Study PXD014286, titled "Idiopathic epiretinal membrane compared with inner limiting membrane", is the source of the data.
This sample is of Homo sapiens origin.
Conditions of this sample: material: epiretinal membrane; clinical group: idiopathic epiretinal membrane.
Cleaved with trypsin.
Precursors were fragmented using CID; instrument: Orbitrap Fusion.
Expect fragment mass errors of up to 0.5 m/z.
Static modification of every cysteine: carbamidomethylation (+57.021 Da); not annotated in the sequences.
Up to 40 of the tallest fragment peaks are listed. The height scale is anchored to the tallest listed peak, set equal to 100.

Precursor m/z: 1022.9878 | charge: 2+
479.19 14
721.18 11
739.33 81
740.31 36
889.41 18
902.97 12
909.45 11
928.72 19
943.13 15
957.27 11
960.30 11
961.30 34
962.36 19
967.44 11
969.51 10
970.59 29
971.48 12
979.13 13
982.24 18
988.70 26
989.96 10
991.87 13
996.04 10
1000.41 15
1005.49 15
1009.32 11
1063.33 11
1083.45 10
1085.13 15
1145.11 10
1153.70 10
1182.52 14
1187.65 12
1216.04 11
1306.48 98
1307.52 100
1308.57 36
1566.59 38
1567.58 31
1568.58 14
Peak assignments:
y4: 479.19
y9: 962.36
y12 +PSC: 1306.48
b7: 739.33
b10 +PSC: 1083.45
b15: 1566.59
b18++ +PLY: 970.59
b7-H2O: 721.18
b7 iso1: 740.31
y12 iso1: 1307.52
b15 iso1: 1567.58
ID: HSQTTAIPSCPEGTVPLYS
Posterior probability: 90%
Calculated mass: 2043.9572 Da; Bond coverage: 4 of 18; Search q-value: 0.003; Measured neutral mass: 2043.961 Da; Peptide ends: one end was not made by the enzyme; Order not shown by the fragments: H1-I7, P8-C10, P11-V15, P16-Y18